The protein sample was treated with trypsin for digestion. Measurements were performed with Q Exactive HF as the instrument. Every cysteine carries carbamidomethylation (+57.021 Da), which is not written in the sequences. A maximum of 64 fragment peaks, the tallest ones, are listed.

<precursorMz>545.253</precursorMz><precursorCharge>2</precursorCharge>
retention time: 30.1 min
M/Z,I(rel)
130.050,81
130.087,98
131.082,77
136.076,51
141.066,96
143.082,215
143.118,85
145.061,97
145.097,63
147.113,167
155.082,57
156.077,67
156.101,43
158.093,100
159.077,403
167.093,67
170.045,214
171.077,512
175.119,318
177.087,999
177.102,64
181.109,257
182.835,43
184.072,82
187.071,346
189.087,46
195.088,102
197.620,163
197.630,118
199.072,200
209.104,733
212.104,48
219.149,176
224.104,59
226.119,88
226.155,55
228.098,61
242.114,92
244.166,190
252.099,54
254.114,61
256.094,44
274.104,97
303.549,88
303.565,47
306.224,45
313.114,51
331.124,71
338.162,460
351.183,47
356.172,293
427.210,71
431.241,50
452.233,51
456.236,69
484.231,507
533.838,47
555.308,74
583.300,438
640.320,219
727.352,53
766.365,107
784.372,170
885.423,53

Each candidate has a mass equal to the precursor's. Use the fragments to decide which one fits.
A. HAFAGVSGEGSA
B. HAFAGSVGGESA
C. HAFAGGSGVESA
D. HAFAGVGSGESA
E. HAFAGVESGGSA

Answer: D

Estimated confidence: high, 99%
Fragment annotation:
ion	m/z
y2	177.087
b2	209.104
b3	356.172
b4	427.210
b5	484.231
b6	583.300
b7	640.320
b8	727.352
b9	784.372
y2-H2O	159.077
b3-H2O	338.162
b9-H2O	766.365
a2	181.109
a5	456.236
a6	555.308
int(GS)	145.061
int(GE)	187.071
int(SGE-H2O)	256.094
int(SGE)	274.104
int(GSGE)	331.124